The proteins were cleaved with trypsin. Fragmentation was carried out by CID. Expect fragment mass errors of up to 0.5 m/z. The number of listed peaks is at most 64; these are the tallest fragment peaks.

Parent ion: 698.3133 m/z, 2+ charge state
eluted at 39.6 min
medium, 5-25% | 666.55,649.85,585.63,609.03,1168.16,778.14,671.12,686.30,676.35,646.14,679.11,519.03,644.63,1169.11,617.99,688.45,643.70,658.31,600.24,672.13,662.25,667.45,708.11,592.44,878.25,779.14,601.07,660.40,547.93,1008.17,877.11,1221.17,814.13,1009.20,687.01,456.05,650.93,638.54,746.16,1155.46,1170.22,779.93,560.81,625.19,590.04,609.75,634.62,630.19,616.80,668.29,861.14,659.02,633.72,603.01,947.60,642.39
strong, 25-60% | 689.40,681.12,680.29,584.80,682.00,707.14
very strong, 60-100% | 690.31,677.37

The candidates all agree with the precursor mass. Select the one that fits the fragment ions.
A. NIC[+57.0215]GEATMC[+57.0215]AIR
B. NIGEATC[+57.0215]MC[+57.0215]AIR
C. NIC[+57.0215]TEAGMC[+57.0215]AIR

NIC[+57.0215]TEAGMC[+57.0215]AIR, choice C. How many b and y ions match? 8 for A, 8 for B and 12 for C.

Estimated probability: 99%
Peaks accounted for: prec-H2O++ (689.40), y10++ (584.80), y6+ (707.14), y10+ (1168.16), y7+ (778.14), b6-H2O+ (671.12), y4+ (519.03), y10+ isotope (1169.11), b5+ (617.99), y6+ isotope (708.11), y7+ isotope (779.14), y9+ (1008.17), b8+ (877.11), b11+ (1221.17), b7+ (746.16), a5+ (590.04)